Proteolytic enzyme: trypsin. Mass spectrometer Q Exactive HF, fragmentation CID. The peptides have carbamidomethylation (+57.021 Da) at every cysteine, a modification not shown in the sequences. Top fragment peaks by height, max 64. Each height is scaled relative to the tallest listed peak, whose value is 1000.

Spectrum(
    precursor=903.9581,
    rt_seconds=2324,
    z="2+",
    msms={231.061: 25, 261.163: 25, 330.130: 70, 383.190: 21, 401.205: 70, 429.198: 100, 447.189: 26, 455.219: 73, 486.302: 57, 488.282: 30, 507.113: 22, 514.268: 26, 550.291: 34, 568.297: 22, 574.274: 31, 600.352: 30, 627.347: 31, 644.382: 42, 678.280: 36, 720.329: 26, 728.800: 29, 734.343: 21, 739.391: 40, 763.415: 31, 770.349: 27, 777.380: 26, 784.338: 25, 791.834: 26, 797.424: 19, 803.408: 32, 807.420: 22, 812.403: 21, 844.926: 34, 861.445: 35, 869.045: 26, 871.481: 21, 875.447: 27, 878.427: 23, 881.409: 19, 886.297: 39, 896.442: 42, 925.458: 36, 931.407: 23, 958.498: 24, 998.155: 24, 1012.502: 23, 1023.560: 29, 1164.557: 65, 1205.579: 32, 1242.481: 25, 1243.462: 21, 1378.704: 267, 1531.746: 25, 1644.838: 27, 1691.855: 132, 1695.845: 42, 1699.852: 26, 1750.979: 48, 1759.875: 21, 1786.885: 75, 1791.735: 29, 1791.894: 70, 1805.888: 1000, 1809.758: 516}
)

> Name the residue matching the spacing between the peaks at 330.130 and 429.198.
Gap 99.068: valine (V), residue mass 99.068.

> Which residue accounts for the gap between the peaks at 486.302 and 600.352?
Difference 114.050, in line with asparagine (N) (residue mass 114.043).

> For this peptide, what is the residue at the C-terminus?
It is arginine (R).

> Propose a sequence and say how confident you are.
VN(+0.98)DVPEEFLYNPLTR
Est. probability: 98%

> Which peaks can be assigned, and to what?
1378.704: y11, 429.198: b4, 401.205: a4, 330.130: b3, 486.302: y4, 739.391: y12^2, 763.415: y6, 600.352: y5, 1023.560: y8, 1531.746: b13, 784.338: b7, 931.407: b8, 568.297: y9-NH3^2

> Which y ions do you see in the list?
y4, y5, y6, y8, y11 and y12.